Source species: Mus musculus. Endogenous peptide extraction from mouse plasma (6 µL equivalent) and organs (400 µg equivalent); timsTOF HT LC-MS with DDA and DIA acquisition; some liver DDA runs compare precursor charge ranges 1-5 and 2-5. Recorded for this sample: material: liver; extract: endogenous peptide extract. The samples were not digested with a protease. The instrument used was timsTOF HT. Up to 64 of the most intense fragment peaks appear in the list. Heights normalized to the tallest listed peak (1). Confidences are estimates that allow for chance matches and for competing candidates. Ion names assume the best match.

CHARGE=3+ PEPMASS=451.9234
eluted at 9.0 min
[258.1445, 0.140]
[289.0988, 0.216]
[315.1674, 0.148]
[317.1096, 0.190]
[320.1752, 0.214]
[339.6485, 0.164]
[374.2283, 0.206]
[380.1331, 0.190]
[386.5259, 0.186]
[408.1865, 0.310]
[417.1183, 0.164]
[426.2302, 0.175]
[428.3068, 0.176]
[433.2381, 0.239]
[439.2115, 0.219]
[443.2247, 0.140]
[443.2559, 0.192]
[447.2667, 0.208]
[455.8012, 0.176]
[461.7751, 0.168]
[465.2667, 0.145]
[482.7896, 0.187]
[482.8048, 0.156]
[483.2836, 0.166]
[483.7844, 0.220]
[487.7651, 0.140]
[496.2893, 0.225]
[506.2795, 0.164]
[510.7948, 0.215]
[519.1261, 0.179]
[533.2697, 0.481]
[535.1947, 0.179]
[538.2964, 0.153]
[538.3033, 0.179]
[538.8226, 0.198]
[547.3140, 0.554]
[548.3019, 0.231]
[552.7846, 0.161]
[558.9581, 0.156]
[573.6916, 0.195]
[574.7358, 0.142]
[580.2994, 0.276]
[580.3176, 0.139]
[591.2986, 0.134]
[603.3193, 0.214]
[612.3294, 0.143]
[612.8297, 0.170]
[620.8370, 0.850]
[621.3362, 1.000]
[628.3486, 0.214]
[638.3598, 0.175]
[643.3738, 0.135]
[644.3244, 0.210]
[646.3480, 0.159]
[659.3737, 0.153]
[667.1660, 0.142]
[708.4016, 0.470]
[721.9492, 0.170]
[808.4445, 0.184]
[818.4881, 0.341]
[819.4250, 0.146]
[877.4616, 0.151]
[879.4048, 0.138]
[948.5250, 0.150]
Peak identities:
* 433.2381 = y4
* 580.3176 = y5
* 708.4016 = y6
* 482.7896 = y8++
* 547.3140 = y9++
* 620.8370 = y10++
* 646.3480 = b5
* 819.4250 = y7-NH3
* 538.2964 = y9-H2O++
* 612.3294 = y10-NH3++
* 628.3486 = b5-H2O
* 315.1674 = b5-NH3++
* 533.2697 = internal FEKQ
* 612.8297 = y10-NH3++ isotope
* 621.3362 = y10++ isotope
Proposed peptide: LFEKQKFKSAQ
Conf.: 99%
Molecular formula: C63H100N16O17
Calculated mass: 1352.7452 Da
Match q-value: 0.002
Protein: Betaine--homocysteine S-methyltransferase 1 (Bhmt, O35490)